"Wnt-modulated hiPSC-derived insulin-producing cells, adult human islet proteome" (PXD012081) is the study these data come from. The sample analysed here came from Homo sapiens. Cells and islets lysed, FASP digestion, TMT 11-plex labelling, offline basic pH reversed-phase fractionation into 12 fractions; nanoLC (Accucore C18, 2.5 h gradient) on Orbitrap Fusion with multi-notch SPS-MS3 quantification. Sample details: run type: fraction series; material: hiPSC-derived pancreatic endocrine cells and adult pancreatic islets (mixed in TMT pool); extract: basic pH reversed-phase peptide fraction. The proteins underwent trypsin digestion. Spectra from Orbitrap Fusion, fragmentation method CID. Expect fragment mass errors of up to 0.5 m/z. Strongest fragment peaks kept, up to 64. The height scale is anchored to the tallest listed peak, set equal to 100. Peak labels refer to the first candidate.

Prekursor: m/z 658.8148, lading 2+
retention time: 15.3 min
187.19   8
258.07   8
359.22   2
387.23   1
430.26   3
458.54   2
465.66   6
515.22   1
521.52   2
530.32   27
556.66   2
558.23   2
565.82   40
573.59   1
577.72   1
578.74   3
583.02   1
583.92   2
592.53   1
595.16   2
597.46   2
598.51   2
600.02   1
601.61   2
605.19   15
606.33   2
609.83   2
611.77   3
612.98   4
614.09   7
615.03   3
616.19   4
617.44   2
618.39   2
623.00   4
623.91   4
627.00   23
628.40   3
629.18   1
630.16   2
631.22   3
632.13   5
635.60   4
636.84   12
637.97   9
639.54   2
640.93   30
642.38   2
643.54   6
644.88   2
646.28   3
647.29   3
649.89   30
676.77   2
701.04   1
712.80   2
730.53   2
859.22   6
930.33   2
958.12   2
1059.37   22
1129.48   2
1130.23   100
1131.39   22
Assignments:
- 187.19: y2
- 258.07: y3
- 430.26: b2
- 616.19: b4
- 649.89: parent-H2O++
- 859.22: b7
- 930.33: b8
- 1059.37: b9
- 1130.23: b10
- 1131.39: b10 M+1
Candidate: (tmt)-EAGEGGEAEAPA
Estimated confidence: 0.99
Mods: a TMT 6/10/11-plex tag on the N-terminus; Error: +4.2 ppm; Explained intensity: 43%; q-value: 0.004; Neutral mass: 1315.615 Da; Cleavage: one end was not made by the enzyme